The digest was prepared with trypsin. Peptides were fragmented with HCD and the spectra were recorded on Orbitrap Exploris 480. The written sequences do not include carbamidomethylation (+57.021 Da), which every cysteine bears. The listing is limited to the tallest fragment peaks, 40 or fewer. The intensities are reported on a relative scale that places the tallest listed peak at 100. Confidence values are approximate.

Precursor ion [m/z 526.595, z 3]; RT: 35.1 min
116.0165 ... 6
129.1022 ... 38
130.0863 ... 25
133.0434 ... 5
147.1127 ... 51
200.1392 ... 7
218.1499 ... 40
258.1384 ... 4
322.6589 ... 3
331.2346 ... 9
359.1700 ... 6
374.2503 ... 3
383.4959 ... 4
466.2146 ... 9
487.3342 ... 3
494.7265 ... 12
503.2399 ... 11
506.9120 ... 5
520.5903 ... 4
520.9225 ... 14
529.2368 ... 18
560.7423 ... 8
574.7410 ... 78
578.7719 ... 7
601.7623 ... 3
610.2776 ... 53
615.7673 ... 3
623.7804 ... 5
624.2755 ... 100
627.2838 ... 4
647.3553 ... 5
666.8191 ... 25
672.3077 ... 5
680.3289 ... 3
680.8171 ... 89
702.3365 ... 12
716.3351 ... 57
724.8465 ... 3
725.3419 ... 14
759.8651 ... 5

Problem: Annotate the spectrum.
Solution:
m/z 147.11: y1 +K
m/z 218.15: y2 +A
m/z 331.23: y3 +L
m/z 647.36: y6 +GCV
m/z 359.17: b3 +RSD
m/z 258.14: b4^2+ +R
m/z 322.66: b5^2+ +E
m/z 466.21: b8^2+ +ASE
m/z 494.73: b9^2+ +G
m/z 574.74: b10^2+ +C
m/z 624.28: b11^2+ +V
m/z 680.82: b12^2+ +L
m/z 716.34: b13^2+ +A
m/z 129.10: y1-H2O
m/z 130.09: y1-NH3
m/z 200.14: y2-H2O
m/z 702.34: y13-H2O^2+
m/z 627.28: b5-NH3
m/z 615.77: b11-NH3^2+
m/z 672.31: b12-NH3^2+
m/z 520.59: prec-H2O^3+
m/z 520.92: prec-NH3^3+
m/z 133.04: immonium C(cam)

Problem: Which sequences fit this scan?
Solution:
1) RSDREASEGCVLAK	0.95
2) RSERDASEGCVLAK	0.05

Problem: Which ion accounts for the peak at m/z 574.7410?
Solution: m/z 574.7410 is labelled b10^2+, which refers to the first 10 residues (RSDREASEGC), charge 2+.

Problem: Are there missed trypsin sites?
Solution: 2, namely after R1 and R4.

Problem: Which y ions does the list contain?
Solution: y1, y2, y3 and y6.